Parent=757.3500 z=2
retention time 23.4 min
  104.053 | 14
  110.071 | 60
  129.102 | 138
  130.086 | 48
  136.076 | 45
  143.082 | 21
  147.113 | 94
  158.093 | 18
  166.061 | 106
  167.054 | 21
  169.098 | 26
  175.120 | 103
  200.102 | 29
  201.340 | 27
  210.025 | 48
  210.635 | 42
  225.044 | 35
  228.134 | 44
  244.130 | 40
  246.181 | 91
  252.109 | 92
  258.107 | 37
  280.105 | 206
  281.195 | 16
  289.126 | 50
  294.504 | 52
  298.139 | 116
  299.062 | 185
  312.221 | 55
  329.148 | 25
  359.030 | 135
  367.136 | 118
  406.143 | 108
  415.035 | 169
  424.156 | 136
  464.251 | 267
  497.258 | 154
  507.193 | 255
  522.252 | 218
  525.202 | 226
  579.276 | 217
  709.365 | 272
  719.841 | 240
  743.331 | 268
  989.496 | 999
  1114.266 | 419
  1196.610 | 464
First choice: (+27.99)-HNSGTPAEIDSMVK
Probability: 0.90
Close rivals: -
Modified residues: formylation on the N-terminus | Theoretical neutral mass: 1512.6879 Da | Precursor mass error: -1.6 ppm | Share of listed intensity explained: 51% | Backbone bonds with an ion: 9 of 13 | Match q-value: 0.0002 | From protein: Glycine cleavage system P protein (CHLRE_12g534800v5, A8IVM9) | Taxon: Chlamydomonas reinhardtii | Neutral mass: 1512.685 Da | Stretches of unproven order: P6-I9, S11-M12
Fragment assignments: 104.05 (Imm-M) | 110.07 (Imm-H) | 129.10 (y1-18) | 130.09 (y1-17) | 147.11 (y1) | 166.06 (b1) | 169.10 (internal PA) | 246.18 (y2) | 252.11 (a2) | 280.11 (b2) | 298.14 (internal PAE) | 367.14 (b3) | 406.14 (b4-18) | 424.16 (b4) | 464.25 (y4) | 507.19 (b5-18) | 525.20 (b5) | 579.28 (y5) | 989.50 (y9)

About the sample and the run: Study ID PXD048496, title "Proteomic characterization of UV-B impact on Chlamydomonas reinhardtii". Organism: Chlamydomonas reinhardtii. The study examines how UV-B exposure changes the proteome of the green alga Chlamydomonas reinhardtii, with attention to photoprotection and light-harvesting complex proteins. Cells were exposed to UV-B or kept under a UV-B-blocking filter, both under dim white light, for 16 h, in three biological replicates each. Sample details: material: cells, membrane-enriched pellet; treatment: UV-B; time: 16 h; medium: High Salt Medium. The peptides result from digestion with trypsin. Recorded on Q Exactive HF.